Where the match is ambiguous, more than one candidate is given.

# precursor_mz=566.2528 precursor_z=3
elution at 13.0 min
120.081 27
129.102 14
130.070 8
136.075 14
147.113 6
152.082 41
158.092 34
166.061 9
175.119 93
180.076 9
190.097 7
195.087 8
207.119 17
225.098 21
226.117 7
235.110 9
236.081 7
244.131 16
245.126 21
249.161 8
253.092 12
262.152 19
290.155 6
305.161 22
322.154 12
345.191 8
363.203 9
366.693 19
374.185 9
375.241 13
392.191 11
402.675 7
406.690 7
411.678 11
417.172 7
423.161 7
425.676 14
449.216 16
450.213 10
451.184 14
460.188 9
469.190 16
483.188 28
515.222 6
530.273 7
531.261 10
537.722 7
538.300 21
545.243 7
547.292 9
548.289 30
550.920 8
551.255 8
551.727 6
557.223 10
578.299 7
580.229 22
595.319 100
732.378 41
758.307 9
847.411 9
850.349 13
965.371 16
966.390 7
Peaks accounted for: 147.113 = y1 +K, 732.378 = y7, 366.693 = y7^2, 847.411 = y8 +D, 850.349 = b7, 965.371 = b8 +D, 129.102 = y1-H2O, 130.070 = y2-NH3^2, 545.243 = y10-NH3^2
Match: QDIM(ox)SQMDLQGASEK
Posterior probability: 0.20
Runners-up: QDIMSQM(ox)DLQGASEK, probability 0.15; something else, probability 0.65
The doubt is over which residue is modified.
Neutral mass: 1695.737 Da

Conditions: The sample originates from Mus musculus. Peptides were produced with trypsin as the protease. Data were collected on LTQ Orbitrap Velos.